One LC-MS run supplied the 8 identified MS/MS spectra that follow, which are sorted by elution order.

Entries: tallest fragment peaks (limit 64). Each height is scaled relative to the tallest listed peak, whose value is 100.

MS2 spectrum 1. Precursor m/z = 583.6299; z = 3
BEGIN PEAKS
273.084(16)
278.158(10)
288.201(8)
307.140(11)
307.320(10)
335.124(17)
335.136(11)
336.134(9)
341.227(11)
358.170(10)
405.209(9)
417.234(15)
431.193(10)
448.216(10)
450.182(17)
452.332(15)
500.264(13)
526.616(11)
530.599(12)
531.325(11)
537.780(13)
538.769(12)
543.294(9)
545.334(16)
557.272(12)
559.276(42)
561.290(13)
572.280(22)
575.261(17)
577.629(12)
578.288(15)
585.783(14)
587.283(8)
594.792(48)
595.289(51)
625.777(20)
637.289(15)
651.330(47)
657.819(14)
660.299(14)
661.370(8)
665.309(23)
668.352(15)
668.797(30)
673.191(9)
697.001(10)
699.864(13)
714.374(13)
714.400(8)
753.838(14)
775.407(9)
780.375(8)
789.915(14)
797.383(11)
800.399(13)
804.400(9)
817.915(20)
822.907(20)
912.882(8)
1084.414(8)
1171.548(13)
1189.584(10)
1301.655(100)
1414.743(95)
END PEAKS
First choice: NGYLINYHNDKELR (99%)
Fragment matches: y10 (1301.66), y11 (1414.74), y9++ isotope (595.29), y9++ (594.79), y10++ (651.33), y13++ (817.92), y4 (545.33), y9-H2O++ (585.78), b11-H2O++ (657.82), y8++ (537.78), y9-NH3 (1171.55), prec-H2O+++ (577.63), b3 (335.14), a3 (307.14), internal-NDK (358.17), b4 (448.22), b4-NH3 (431.19), b5-H2O (543.29), y2 (288.20)

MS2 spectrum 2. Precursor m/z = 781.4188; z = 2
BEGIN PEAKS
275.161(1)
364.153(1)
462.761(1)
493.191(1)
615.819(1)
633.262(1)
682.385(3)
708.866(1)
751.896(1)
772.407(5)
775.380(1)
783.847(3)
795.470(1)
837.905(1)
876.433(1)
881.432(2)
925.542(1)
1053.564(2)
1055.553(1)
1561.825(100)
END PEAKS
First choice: REVSPIIEEYAQK (90%)
Fragment matches: prec (1561.83), prec-H2O++ (772.41), b6 (682.39), b9 (1053.56), b8++ (462.76), b7 (795.47)

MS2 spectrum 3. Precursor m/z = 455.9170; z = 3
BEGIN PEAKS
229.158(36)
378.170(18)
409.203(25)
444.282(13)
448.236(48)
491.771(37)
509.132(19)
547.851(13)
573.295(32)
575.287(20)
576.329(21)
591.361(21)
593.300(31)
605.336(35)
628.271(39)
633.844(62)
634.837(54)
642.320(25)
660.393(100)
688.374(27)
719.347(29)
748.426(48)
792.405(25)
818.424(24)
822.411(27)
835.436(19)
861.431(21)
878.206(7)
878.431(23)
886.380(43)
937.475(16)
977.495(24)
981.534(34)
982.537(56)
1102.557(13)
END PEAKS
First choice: VGDIPHSLASIEK (90%)
Fragment matches: y6 (660.39), y12++ (633.84), y11++ (605.34), y9 (981.53), b10 (977.50)

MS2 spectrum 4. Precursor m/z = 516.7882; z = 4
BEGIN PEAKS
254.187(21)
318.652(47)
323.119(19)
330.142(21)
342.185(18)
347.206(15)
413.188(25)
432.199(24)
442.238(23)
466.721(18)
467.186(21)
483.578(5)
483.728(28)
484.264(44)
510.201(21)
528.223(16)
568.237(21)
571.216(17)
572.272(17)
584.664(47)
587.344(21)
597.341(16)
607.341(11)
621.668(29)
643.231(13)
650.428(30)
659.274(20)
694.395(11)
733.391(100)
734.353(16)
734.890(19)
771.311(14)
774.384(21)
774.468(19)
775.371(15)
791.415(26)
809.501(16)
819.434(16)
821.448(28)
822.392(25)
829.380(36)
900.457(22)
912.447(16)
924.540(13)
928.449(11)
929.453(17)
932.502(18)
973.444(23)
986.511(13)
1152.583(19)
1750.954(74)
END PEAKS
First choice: IAELGLNSDRADVIIHATR (90%)
Fragment matches: y16 (1750.95), y4 (484.26), y7 (809.50), y15++ (819.43), y5 (597.34), y3 (347.21), y8 (924.54)

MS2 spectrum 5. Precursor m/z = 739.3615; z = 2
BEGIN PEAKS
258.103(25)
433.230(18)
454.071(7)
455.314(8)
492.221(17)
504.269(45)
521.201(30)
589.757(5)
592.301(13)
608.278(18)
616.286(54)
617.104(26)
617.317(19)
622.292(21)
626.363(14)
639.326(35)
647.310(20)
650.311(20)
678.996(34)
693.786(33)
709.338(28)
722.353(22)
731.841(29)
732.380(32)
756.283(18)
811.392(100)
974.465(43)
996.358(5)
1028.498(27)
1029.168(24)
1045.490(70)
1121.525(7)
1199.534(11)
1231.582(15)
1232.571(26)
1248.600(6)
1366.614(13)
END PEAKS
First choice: FVWAYANTYSQK (90%)
Fragment matches: y7 (811.39), y9 (1045.49), y10++ (616.29), b4 (504.27), y8 (974.47), y6-H2O (722.35), b3 (433.23), y10 (1231.58)

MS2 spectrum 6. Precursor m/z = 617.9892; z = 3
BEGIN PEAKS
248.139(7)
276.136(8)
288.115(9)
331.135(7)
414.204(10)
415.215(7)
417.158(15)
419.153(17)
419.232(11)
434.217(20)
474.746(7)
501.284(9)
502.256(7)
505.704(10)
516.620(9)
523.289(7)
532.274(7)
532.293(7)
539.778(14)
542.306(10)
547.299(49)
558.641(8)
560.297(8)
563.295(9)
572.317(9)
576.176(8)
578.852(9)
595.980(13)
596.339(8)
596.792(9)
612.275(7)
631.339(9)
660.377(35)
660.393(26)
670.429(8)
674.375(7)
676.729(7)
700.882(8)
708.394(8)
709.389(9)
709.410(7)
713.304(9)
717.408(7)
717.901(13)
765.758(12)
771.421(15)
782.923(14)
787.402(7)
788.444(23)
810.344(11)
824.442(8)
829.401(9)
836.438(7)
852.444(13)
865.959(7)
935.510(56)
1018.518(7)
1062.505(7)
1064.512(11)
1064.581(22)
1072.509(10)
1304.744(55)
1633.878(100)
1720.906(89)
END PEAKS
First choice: MSAEELKQFQILQMR (99%)
Fragment matches: y13 (1633.88), y14 (1720.91), y7 (935.51), y10 (1304.74), y4 (547.30), y5 (660.39), y6 (788.44), y3 (434.22), b4 (419.15), y6-NH3 (771.42), y14-NH3++ (852.44), b9 (1064.51), b10++ (596.79), internal-QF (276.14), y9++ (596.34), y11-H2O++ (708.39), y8++ (532.29), internal-QF-CO (248.14), y11++ (717.41)

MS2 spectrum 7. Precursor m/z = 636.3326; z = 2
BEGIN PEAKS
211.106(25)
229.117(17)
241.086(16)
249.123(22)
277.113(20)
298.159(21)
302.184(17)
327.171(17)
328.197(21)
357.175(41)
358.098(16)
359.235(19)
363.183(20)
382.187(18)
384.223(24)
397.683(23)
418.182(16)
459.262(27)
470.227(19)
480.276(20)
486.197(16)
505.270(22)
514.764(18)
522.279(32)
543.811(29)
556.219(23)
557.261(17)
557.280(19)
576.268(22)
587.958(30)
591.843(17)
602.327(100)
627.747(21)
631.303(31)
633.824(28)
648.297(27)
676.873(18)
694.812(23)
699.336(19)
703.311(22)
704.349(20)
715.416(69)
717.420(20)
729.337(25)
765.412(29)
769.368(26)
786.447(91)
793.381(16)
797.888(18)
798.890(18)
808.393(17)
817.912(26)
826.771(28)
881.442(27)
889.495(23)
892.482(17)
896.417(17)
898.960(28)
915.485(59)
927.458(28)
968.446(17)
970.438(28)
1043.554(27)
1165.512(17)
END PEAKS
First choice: DLQEALDQIAR (99%)
Fragment matches: y5 (602.33), y7 (786.45), y6 (715.42), y8 (915.49), b3 (357.18), y9++ (522.28), y9 (1043.55), b2-H2O (211.11), y3 (359.24), b2 (229.12), b5 (557.26), b8-NH3 (896.42)

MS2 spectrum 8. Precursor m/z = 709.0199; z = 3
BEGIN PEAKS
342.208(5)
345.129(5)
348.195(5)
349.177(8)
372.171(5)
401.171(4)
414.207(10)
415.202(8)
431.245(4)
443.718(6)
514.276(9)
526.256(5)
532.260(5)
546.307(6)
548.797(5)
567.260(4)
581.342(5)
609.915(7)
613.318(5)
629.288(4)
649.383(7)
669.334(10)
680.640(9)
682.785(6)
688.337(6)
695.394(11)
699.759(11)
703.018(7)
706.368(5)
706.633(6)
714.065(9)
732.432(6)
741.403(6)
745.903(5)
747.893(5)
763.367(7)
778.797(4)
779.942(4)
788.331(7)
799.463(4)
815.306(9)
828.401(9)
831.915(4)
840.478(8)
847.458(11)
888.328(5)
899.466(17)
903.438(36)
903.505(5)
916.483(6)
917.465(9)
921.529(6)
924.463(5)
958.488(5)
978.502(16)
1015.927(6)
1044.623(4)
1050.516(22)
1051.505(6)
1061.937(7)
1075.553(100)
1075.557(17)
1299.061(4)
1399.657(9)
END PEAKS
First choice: LHYAYPTGFPMDVLELMK (90%)
Fragment matches: y9 (1075.55), b8 (903.44), b9 (1050.52), y8 (978.50), y7 (847.46), b3 (414.21), b7-H2O (828.40), prec-H2O+++ (703.02), y6 (732.43), b16++ (924.46)

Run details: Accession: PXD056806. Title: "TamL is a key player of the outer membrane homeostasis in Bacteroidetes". The biological material was derived from Flavobacterium johnsoniae. The sample: medium: CYE medium. For digestion, trypsin was used. Source instrument: timsTOF Pro.